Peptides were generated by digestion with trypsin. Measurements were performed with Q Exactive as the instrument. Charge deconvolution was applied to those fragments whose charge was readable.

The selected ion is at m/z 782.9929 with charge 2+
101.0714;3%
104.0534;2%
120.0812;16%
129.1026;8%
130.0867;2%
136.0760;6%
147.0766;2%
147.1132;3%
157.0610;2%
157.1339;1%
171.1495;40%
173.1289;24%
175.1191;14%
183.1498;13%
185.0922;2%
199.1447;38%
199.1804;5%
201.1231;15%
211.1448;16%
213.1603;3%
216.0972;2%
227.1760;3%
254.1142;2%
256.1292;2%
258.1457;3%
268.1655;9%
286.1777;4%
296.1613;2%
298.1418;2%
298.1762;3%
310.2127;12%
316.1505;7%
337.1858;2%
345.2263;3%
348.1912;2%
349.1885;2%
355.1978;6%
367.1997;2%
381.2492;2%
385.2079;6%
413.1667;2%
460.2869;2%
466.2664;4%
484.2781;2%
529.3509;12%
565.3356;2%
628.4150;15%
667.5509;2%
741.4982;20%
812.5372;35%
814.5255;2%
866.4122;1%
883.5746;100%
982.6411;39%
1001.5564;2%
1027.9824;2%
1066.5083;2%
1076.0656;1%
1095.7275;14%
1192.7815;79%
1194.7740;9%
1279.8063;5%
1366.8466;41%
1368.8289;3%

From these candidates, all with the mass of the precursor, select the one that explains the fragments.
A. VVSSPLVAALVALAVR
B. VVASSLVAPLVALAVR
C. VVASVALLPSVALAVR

Select A (VVSSPLVAALVALAVR). Matching the b and y ions to the spectrum gives 14 for A, 7 for B and 6 for C.

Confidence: secure, 99%
Fragment ions: y9 883.5746, y12 1192.7815, y14 1366.8466, a2 171.1495, y10 982.6411, b2 199.1447, y8 812.5372, y7 741.4982, internal-PL 211.1448, y6 628.4150, y1 175.1191, y11 1095.7275, internal-PL-CO 183.1498, y5 529.3509, internal-PLV 310.2127, b3-H2O 268.1655, b4-H2O 355.1978, internal-SSPL 385.2079, y13 1279.8063, b3 286.1777, y3 345.2263, internal-SPL 298.1762, internal-LV 213.1603, b6-H2O 565.3356, internal-SP 185.0922, internal-PLVA 381.2492